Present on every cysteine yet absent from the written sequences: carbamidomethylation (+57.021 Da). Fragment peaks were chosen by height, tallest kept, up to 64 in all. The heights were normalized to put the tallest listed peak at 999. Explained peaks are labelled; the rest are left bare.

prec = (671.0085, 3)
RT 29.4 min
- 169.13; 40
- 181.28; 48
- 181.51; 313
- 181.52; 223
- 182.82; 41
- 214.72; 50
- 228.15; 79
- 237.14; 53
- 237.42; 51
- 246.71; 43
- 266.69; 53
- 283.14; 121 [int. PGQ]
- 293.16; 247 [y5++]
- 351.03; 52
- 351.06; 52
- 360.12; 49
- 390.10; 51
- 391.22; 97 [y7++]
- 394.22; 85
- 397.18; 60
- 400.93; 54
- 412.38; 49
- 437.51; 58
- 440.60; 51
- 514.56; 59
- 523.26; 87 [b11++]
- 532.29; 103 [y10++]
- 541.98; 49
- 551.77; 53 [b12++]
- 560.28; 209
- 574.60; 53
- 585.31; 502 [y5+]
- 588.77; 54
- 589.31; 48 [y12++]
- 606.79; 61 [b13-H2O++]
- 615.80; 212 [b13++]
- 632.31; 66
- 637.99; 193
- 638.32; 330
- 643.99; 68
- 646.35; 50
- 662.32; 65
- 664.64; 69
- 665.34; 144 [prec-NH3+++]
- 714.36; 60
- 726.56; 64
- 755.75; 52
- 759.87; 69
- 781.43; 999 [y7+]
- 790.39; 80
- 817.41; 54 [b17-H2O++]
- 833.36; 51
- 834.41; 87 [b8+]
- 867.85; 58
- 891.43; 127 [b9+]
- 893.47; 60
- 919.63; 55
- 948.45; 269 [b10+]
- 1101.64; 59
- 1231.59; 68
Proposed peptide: QEHGPATIGGPGQPVPQGQR (90%)
Modified residues: none
Theoretical neutral mass: 2010.0031 Da
Share of listed intensity explained: 48%
Organism: Chlamydomonas reinhardtii
Measured neutral mass: 2010.004 Da
Residues the ladder does not order: Q1-I8, P14-V15, P16-R20

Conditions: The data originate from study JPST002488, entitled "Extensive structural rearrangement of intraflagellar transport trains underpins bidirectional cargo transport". The sample is from Chlamydomonas reinhardtii. Recorded for this sample: strain: CC-4422 (dhc1b-3, mt+); genotype: dhc1b-3 temperature-sensitive dynein-2 heavy chain mutant; material: cilia; treatment: 34 °C for 10 hours, in situ DSSO cross-linking; medium: Tris-acetate-phosphate (TAP); extract: DSSO cross-linked peptides, size exclusion chromatography fraction; fraction: SEC B12. Digestion enzyme: trypsin. Instrument used: Orbitrap Eclipse.